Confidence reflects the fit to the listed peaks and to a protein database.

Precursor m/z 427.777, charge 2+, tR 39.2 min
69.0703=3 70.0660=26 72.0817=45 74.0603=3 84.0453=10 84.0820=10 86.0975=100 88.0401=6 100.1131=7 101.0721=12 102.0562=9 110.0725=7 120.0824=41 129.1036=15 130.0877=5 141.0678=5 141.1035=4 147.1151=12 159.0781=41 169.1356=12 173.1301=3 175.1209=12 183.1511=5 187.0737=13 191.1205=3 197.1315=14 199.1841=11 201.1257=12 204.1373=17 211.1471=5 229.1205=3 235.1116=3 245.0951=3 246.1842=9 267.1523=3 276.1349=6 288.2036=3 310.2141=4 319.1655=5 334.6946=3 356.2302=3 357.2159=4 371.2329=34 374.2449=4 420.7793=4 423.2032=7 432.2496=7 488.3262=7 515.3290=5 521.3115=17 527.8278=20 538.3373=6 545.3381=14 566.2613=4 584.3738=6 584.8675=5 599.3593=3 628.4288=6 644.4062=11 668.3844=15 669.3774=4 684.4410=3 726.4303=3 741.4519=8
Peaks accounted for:
- 70.0660: Imm-P
- 72.0817: Imm-V
- 84.0820: Imm-K-NH3
- 86.0975: Imm-L/I
- 88.0401: Imm-D
- 129.1036: y1-H2O
- 130.0877: y1-NH3
- 147.1151: y1
- 169.1356: internal-PV-CO
- 183.1511: a2
- 197.1315: internal-PV
- 201.1257: internal-LD-CO
- 204.1373: y2
- 211.1471: b2
- 229.1205: internal-LD
- 310.2141: b3
- 319.1655: y3
- 371.2329: y7^2
- 432.2496: y4
- 545.3381: y5
- 644.4062: y6
- 741.4519: y7
First choice: IPVILDGK (0.99)
Modifications: none; Formula: C40H71N9O11; Theoretical neutral mass: 853.5273 Da; Cleavages seen: 7 of 7; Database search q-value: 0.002; From protein: ATP-dependent RNA helicase DDX54 (DDX54, Q8TDD1); Protein positions: 127-134; Species: Homo sapiens; Residues the ladder does not order: none

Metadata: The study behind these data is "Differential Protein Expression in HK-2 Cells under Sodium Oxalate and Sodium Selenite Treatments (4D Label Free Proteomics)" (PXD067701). The sample was prepared from Homo sapiens. Enzymatic digestion was performed using trypsin. MS2 spectra: HCD, acquired on Q Exactive.